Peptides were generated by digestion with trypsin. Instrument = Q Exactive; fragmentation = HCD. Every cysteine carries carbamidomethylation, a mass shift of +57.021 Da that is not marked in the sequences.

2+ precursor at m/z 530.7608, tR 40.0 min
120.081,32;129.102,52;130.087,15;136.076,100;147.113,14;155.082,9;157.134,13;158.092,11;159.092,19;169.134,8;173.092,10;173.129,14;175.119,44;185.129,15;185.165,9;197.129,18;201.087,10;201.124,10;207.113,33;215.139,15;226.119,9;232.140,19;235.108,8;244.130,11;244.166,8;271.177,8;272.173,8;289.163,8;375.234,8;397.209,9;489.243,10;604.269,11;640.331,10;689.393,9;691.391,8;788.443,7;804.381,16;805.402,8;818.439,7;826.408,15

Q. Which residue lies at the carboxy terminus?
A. K = lysine.

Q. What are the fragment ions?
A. 147.113 y1; 397.209 y3; 640.331 y5; 826.408 y6; 235.108 b2; 129.102 y1-H2O; 130.087 y1-NH3; 207.113 a2; 136.076 Imm-Y; 159.092 Imm-W

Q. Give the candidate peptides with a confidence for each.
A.
- YAWDKYSK	95%

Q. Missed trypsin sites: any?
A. Uncut after K5; total 1.

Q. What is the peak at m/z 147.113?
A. At m/z 147.113 the ion is y1, which denotes the last residue (K), charge 1+.

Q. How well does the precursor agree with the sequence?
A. +4.2 ppm, based on a calculated m/z of 530.7585.